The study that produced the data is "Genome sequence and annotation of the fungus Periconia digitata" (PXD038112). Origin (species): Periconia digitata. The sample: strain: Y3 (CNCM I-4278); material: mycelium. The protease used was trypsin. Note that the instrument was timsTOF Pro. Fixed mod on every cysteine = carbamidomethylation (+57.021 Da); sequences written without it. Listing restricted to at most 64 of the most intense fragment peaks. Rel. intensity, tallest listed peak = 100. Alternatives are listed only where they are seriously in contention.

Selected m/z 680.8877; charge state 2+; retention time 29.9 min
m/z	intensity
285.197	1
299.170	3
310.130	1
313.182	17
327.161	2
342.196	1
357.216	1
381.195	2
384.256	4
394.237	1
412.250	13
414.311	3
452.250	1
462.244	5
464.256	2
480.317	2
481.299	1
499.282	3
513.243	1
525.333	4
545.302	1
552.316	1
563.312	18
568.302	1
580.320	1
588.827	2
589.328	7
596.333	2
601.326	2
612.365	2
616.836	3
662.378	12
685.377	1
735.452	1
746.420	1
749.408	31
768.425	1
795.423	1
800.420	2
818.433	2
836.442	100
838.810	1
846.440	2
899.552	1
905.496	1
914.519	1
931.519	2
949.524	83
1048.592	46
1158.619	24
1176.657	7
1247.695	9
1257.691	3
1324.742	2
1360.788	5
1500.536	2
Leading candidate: IAQVISSVTSSLR - 99%
Modifications: none
Chemical formula: C58H105N17O20
Backbone bonds with an ion: 8 of 12
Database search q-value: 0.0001
From protein: Tubulin alpha chain (PDIGIT_LOCUS4591, A0A9W4UB85)
Position in protein: 232-244
Measured neutral mass: 1359.761 Da
Specificity: one end was not made by the enzyme
Residues whose order the peaks leave open: T9-R13
Peaks accounted for: y8 at 836.44; y9 at 949.52; y10 at 1048.59; y7 at 749.41; y11-18 at 1158.62; y5 at 563.31; b3 at 313.18; b4 at 412.25; y6 at 662.38; y12 at 1247.70; y11 at 1176.66; b5 at 525.33; a4 at 384.26; int(AQV) at 299.17; y11^2 at 588.83; b6 at 612.37; y8-18 at 818.43; y9-18 at 931.52; b4-18 at 394.24; y5-18 at 545.30; y11-17^2 at 580.32; y3-18 at 357.22